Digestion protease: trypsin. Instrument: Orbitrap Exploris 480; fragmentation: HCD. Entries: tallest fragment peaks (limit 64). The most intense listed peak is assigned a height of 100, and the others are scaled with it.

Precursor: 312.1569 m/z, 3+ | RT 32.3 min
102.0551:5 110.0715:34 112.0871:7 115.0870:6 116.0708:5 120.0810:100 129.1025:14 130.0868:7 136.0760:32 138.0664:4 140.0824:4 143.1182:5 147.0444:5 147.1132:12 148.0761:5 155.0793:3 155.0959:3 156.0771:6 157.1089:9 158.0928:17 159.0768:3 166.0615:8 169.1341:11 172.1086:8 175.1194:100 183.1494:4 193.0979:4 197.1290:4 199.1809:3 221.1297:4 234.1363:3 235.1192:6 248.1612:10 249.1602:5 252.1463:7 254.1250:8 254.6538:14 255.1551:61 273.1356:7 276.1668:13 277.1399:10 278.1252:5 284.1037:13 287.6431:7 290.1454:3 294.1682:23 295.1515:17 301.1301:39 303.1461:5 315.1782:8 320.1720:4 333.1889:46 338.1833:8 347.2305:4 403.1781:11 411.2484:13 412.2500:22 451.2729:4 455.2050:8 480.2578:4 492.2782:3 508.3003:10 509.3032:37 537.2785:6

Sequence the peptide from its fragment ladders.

Precursor: m/z 312.1569; charge: 3+; neutral mass: 933.449 Da.

y series, C-terminal residue first, counted from water plus a proton (19.018):
y1 175.1194: +156.1016 = R
y2 276.1668: +101.0474 = T
y3 333.1889: +57.0221 = G
y4 480.2578: +147.0689 = F
y5 537.2785: +57.0207 = G
Spacing between the final y ion and MH+: 397.18 = an unresolved gap

b series, read from the N-terminus, beginning at a proton (1.007):
b2 301.1301: +300.1228 = perhaps H + Y, or N + W (order unknown)
b4 455.2050: +154.0749 = perhaps G + P (order unknown)

The complement of y 537.2785 lies 97.05 from b 301.1301: P

Combined: (300.1228 Da)PGFGTR. These steps give only the mass of each gap.

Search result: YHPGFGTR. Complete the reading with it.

300.1228: YH, 300.122 by calculation
The whole peptide comes to 933.446 Da, against 933.449 measured.

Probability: 99%
Matched peaks: imm H (110.07), imm R-17 (112.09), imm F (120.08), imm Y (136.08), y1-18 (157.11), y1-17 (158.09), internal-GT (159.08), y1 (175.12), internal-HP (235.12), a2 (273.14), y2 (276.17), b2 (301.13), y3-18 (315.18), y3 (333.19), b4 (455.21), y4 (480.26), y5 (537.28)